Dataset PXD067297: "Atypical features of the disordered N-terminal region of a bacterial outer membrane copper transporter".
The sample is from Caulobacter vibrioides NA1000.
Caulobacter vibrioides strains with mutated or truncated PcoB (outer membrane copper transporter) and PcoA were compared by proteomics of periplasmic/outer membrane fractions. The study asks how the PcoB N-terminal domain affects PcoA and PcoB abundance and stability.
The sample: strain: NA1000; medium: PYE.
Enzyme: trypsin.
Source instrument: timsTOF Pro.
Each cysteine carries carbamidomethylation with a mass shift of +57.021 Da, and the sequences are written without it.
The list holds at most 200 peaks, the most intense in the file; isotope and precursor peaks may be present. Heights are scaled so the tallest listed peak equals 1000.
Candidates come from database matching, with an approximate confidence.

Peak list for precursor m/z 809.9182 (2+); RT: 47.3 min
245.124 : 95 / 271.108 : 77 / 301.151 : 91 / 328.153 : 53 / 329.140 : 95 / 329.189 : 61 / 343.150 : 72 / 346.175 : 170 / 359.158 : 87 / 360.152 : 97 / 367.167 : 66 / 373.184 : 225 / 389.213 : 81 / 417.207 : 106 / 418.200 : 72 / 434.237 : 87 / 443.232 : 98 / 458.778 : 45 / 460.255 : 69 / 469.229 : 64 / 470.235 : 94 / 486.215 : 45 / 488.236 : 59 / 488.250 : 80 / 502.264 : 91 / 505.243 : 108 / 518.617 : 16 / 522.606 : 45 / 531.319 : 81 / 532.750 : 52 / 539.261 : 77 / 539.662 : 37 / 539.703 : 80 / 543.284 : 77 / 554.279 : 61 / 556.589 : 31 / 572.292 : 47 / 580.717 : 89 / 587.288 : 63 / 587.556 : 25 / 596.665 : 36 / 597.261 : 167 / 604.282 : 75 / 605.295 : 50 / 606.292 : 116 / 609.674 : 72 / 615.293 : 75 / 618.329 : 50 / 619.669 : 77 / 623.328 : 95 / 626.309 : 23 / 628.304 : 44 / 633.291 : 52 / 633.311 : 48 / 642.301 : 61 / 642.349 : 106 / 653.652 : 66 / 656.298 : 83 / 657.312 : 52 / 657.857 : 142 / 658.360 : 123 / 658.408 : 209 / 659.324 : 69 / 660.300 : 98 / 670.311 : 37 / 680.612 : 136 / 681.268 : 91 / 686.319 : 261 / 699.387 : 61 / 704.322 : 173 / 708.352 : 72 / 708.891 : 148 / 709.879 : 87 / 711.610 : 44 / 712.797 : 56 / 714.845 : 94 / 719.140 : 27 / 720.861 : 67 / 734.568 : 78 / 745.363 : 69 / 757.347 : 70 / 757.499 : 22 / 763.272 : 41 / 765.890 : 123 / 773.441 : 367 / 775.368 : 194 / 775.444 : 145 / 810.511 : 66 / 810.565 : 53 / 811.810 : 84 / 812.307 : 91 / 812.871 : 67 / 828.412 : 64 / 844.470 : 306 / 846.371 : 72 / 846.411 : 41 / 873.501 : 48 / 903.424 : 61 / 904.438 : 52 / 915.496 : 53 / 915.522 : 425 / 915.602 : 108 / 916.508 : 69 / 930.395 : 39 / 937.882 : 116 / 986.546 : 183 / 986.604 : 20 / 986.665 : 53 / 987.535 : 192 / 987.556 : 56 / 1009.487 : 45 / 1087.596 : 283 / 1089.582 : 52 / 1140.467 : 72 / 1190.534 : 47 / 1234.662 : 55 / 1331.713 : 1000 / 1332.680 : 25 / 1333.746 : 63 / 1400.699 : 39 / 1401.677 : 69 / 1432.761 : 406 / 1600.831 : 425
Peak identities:
internal-TPF	346.175
internal-PFTAA	488.250
a6	605.295
b6	633.291
y13-NH3 2+	657.857
y13-NH3 2+ isotope	658.360
y6	658.408
b7-H2O	686.319
b7	704.322
b8-H2O	757.347
y15-NH3 2+	765.890
y7	773.441
b8	775.368
y8	844.470
y9	915.522
y10	986.546
y11	1087.596
y12	1234.662
y13	1331.713
y14	1432.761
Putative peptide: AN[Deamidated]TPFTAAADIDLAVK
Est. probability: 0.95
Elemental formula: C72H115N17O25
Protein: S-layer protein (rsaA, P35828)
Species: Caulobacter vibrioides
Observed mass: 1617.822 Da
Order taken from the database: A1-N2, I11-K16